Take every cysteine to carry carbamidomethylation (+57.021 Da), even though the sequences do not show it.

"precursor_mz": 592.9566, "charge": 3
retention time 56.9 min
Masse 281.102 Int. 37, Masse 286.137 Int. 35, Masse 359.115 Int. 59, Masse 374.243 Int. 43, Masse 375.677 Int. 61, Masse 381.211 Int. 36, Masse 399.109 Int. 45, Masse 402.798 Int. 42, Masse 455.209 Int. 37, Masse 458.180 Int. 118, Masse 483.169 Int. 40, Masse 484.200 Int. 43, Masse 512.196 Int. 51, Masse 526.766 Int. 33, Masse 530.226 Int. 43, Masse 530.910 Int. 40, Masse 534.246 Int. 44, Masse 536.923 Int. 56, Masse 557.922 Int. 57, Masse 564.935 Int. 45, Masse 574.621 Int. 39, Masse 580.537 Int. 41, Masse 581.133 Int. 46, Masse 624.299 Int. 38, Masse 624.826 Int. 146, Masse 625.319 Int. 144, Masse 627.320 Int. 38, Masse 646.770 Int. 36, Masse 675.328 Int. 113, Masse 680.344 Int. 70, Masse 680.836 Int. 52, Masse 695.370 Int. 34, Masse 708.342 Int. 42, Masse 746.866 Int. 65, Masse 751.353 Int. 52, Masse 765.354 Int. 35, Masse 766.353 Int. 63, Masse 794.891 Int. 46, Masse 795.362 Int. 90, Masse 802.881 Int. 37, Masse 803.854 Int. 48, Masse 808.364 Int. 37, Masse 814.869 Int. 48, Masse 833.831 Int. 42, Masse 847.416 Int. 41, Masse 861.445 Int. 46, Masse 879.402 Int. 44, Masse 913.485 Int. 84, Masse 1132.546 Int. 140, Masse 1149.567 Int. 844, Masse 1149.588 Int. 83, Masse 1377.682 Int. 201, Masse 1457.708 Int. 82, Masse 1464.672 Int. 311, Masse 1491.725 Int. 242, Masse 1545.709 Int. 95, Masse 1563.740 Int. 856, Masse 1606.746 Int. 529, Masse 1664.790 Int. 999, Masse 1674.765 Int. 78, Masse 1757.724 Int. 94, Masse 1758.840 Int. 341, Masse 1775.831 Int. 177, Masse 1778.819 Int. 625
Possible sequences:
  GLDNEVPDELKDAFSK, 0.99
Modifications: none
Calculated mass: 1775.8578 Da
Precursor error: -5.5 ppm
Matched intensity: 21%
Cleavages seen: 8 of 15
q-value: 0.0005
Order not fixed by the main ion series: G1-L2, D8-L10, K11-A13, F14-K16
Peak assignments:
* 286.14 = b3
* 381.21 = y3
* 455.21 = int. PDEL
* 512.20 = b5-NH3
* 526.77 = y9++
* 624.83 = y11++
* 680.34 = y12-H2O++
* 680.84 = y12-NH3++
* 695.37 = y6
* 795.36 = y14-NH3++
* 1132.55 = y10-NH3
* 1149.59 = y10
* 1377.68 = y12
* 1491.73 = y13
* 1606.75 = y14

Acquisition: Proteolysis: trypsin.